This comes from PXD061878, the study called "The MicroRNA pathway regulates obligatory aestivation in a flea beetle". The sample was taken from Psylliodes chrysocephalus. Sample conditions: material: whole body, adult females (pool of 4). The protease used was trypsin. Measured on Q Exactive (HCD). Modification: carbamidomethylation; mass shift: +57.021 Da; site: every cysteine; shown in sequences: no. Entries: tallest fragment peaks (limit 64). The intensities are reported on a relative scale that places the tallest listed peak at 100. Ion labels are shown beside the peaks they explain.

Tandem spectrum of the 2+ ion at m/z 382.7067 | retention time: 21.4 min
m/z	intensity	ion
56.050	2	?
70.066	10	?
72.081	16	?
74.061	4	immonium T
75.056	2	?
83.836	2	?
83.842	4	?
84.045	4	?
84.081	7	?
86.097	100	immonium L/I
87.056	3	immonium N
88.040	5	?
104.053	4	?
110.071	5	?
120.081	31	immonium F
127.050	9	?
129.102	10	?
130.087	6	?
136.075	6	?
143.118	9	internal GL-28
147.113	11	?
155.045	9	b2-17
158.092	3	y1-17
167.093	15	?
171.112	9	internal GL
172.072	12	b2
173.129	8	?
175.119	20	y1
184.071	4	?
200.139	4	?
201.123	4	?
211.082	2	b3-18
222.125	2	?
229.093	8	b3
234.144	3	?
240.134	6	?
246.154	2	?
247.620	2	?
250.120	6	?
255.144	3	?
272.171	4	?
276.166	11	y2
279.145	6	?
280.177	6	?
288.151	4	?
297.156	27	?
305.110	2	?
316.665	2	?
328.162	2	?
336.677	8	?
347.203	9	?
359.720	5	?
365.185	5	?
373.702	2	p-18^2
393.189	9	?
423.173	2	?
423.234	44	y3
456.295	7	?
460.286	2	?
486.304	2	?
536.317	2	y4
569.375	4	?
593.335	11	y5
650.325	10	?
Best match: GNGLFTR
Match probability: 98%
Molecular formula: C33H53N11O10
Explained intensity: 50%
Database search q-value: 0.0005
Protein match: Serpin domain-containing protein (PSYICH_LOCUS9422, A0A9P0D215)
Stretches of unproven order: G1-N2